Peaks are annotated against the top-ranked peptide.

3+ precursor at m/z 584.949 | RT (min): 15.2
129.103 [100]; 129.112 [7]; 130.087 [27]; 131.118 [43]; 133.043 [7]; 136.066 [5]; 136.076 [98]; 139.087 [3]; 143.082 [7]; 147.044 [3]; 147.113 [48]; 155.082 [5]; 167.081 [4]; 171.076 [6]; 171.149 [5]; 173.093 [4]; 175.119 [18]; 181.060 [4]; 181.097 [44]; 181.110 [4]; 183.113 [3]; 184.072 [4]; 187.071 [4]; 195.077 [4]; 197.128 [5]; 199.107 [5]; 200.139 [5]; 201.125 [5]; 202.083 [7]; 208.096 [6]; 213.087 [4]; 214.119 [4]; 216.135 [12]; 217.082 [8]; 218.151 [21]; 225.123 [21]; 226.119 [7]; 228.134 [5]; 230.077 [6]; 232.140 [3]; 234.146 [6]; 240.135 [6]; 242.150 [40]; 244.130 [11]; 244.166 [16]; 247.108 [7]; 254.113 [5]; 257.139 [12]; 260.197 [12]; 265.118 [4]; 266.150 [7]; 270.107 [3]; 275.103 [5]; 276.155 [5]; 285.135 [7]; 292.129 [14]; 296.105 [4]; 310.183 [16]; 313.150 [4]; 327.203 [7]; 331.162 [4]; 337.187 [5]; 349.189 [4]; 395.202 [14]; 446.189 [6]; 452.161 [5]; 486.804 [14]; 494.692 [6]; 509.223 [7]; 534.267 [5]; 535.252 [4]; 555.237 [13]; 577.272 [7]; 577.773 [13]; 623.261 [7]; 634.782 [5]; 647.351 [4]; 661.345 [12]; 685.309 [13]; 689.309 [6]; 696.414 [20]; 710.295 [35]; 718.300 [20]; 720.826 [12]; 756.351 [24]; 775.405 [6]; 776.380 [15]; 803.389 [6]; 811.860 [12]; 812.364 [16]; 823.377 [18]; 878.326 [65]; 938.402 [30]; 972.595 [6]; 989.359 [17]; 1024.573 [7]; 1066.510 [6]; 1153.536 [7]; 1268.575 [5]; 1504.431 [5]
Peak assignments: 147.113: y(1) +K | 218.151: y(2) +A | 349.189: y(3) +M | 509.223: y(4) +C(+57.02) | 623.261: y(5) +N | 710.295: y(6) +S | 823.377: y(7) +I | 938.402: y(8) +D | 1066.510: y(9) +K | 1153.536: y(10) +S | 577.272: y(10)²⁺ | 1268.575: y(11) +D | 634.782: y(11)²⁺ | 685.309: y(12)²⁺ +T | 720.826: y(13)²⁺ +A | 756.351: y(14)²⁺ +A | 242.150: b(2) +IQ | 129.103: y(1)-H2O | 130.087: y(1)-NH3 | 200.139: y(2)-H2O | 201.125: y(2)-NH3 | 811.860: y(15)-NH3²⁺ | 225.123: b(2)-NH3 | 226.119: internal AAT-H2O | 244.130: internal AAT | 313.150: internal DSK-H2O | 331.162: internal DSK | 446.189: internal DSKD | 133.043: imm(C(cam)) | 812.364: y(15)-NH3²⁺+i
Candidate peptides: {"IQAATDSKDISNC(+57.02)MAK": "very high"}
Mods: carbamidomethylation on C13
Intensity explained: 41%
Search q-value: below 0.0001

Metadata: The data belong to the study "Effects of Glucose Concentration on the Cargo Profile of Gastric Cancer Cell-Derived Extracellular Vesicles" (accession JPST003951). Species of origin: Mus musculus. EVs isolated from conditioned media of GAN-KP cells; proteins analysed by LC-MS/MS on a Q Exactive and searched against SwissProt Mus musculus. Recorded for this sample: strain: GAN-KP gastric cancer cells; material: extracellular vesicles from conditioned medium. The proteins had been digested by trypsin. Mass spectrometer used: Q Exactive.